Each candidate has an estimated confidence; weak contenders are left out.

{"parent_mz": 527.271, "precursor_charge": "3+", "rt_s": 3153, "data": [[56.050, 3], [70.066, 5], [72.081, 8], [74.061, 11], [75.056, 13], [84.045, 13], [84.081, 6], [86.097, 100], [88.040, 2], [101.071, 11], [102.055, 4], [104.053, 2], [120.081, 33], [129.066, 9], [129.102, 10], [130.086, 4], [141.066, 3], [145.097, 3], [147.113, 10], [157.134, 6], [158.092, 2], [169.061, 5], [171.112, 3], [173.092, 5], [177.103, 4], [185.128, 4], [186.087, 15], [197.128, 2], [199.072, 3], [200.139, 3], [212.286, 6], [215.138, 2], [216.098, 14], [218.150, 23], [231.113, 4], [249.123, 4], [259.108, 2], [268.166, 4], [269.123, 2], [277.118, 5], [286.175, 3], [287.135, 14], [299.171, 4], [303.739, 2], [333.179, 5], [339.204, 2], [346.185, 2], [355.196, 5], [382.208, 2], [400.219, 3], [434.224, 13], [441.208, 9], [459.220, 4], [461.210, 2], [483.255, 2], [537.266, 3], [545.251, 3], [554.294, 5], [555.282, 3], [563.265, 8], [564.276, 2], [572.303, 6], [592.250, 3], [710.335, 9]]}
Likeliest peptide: TNAITALGQFETDAK
Estimated probability: 99%
Modified residues: none | Elemental formula: C68H110N18O25 | Calculated mass: 1578.7890 Da | Share of listed intensity explained: 80% | Cleavages seen: 10 of 14 | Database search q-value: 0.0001 | Protein match: Exopolysaccharide export protein/domain GumC/Wzc1 (GumC) (R53137_KAKDMLNK_00104, A0ABN9YNG7) | Protein positions: 827-841 | Protein's organism: Fructobacillus tropaeoli | Precursor neutral mass: 1578.791 Da | Order not shown by the fragments: T1-N2, T5-A6, L7-Q9
Ion assignments:
74.061 → y1++
84.045 → imm(E-H2O)
84.081 → imm(K-NH3)
86.097 → imm(L/I)
88.040 → imm(D)
101.071 → imm(Q)
102.055 → imm(E)
120.081 → imm(F)
129.102 → y1-H2O
130.086 → y1-NH3
145.097 → internal TA-CO
147.113 → y1
157.134 → internal AI-CO
158.092 → internal NA-CO
171.112 → internal LG
173.092 → internal TA
185.128 → internal AI
186.087 → internal NA
197.128 → internal IT-H2O
199.072 → b2-NH3
200.139 → y2-H2O
215.138 → internal IT
216.098 → b2
218.150 → y2
249.123 → internal FE-CO
259.108 → internal FE-H2O
268.166 → internal AIT-H2O
269.123 → b3-H2O
277.118 → internal FE
286.175 → internal AIT
287.135 → b3
299.171 → internal NAI
333.179 → y3
382.208 → b4-H2O
400.219 → b4
434.224 → y4
483.255 → b5-H2O
545.251 → y5-H2O
554.294 → b6-H2O
555.282 → b6-NH3
563.265 → y5
572.303 → b6
710.335 → y6

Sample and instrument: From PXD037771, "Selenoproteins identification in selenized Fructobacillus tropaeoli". Material from Fructobacillus tropaeoli was analysed. The sample: strain: CRL 2034; material: cell-free extract; medium: MRSf; time: 24 h growth; extract: size-exclusion chromatography selenium peak fraction, trypsin digest. Digestion enzyme: trypsin. Fragmentation was carried out by HCD, with Q Exactive HF as the instrument.